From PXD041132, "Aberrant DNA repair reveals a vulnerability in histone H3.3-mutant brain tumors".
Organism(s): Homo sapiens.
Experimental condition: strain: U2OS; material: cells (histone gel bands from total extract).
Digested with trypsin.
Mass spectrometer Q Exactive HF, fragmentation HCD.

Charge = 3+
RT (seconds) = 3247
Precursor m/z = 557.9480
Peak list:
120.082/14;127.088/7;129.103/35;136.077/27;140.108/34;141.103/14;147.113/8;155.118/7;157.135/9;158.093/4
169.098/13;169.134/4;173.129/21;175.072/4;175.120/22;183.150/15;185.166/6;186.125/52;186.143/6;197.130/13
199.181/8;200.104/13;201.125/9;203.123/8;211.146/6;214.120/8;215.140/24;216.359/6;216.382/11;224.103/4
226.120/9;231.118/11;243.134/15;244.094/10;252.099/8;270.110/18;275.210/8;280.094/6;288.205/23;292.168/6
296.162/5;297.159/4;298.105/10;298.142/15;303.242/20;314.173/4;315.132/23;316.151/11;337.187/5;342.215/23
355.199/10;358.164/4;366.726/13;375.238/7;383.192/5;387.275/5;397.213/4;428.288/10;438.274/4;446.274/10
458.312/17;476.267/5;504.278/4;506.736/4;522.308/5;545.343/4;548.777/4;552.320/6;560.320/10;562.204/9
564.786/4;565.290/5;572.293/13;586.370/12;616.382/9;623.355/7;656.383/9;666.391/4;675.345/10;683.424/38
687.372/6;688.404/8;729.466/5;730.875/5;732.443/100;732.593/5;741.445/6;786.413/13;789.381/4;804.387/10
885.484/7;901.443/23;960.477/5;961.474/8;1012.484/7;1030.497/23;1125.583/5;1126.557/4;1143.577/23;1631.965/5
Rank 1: NVDSILEDYANYKK
Conf.: 0.99
Molecular formula: C74H114N18O26
Calculated monoisotopic mass: 1670.8152 Da
Precursor error: +4.2 ppm
Explained intensity: 23%
From protein: Mortality factor 4-like protein 1 (MORF4L1, Q9UBU8)
Location: 228-241
Observed mass: 1670.822 Da
Peaks accounted for: {"y1-H2O+": 129.103, "imm. Y": 136.077, "y1+": 147.113, "a2+": 186.125, "b2+": 214.120, "y2+": 275.210, "y3+": 438.274, "y8-H2O++": 506.736, "y4+": 552.320, "y9++": 572.293, "y5+": 623.355, "y6+": 786.413, "y7+": 901.443, "y8-H2O+": 1012.484, "y8+": 1030.497, "y9-H2O+": 1125.583, "y9-NH3+": 1126.557, "y9+": 1143.577}